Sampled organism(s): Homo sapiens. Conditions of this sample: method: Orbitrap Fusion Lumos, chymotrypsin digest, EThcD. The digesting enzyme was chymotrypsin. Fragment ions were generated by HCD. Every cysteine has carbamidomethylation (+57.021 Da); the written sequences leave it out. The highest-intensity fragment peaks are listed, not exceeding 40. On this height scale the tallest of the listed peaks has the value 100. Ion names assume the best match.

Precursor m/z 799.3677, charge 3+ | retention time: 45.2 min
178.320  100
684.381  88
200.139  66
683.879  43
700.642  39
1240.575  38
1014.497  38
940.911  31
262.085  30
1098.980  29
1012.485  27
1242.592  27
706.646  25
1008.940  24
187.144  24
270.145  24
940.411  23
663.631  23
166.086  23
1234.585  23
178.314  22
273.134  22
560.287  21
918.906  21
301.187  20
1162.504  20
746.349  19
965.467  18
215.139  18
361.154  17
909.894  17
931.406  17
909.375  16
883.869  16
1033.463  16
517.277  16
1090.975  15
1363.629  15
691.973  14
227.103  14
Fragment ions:
y1 166.086
y4 517.277
y10 1234.585
y11 1363.629
y16^2+ 918.906
y19^2+ 1098.980
b2 200.139
b3 301.187
b5 560.287
b7 746.349
b10 1033.463
b11 1162.504
b16^2+ 883.869
b17^2+ 940.411
b18^2+ 1008.940
y16-H2O^2+ 909.894
b17-H2O^2+ 931.406
internal TCV 361.154
b17^2+ M+1 940.911
Suggested sequence: AKTCVADESAENCDKSLHTLF
Assignment confidence: firm
Competing matches: -
PTMs: only the fixed ones; Theoretical neutral mass: 2395.0784 Da; Backbone bonds with an ion: 10 of 20; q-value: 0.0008; Organism: Homo sapiens